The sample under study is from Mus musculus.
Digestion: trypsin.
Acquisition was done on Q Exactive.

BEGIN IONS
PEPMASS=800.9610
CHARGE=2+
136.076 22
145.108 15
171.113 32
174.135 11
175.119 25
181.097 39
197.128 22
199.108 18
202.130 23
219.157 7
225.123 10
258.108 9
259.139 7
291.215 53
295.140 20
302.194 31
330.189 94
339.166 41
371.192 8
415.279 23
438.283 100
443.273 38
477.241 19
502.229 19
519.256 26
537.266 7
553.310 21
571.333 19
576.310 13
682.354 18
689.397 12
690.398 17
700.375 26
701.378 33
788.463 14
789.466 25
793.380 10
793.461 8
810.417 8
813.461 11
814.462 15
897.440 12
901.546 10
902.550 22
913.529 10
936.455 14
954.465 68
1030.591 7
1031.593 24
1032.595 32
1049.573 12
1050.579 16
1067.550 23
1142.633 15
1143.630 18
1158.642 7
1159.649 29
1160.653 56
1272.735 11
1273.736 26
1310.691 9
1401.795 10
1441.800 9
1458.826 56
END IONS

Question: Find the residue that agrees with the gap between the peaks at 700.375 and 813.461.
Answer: The gap comes to 113.086. The residue that fits is leucine or isoleucine (L/I), residue mass 113.084.

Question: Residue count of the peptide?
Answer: A total of 14 residues.

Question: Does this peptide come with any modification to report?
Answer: Yes. To report: an iTRAQ 4-plex tag on the N-terminus.

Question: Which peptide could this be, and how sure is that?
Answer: [+144.1021]-GQIQEIVLVGGSTR (confident)

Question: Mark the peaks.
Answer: whole tag (145.108), a1 (174.135), y1 (175.119), b1 (202.130), y2-NH3 (259.139), a2 (302.194), b2 (330.189), int(IQE) (371.192), a3 (415.279), b3 (443.273), y5 (477.241), b4 (571.333), y6 (576.310), y7 (689.397), b5 (700.375), y8 (788.463), b6 (813.461), y9 (901.546), y10 (1030.591), y11 (1158.642)

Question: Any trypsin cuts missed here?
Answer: Count: 0.

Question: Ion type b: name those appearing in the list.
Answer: b1, b2, b3, b4, b5 and b6.

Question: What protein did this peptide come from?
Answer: Heat shock-related 70 kDa protein 2 (Hspa2, P17156), residues 332 to 345 (shared; other genes: 1).

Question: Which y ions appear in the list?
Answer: y1, y5, y6, y7, y8, y9, y10 and y11.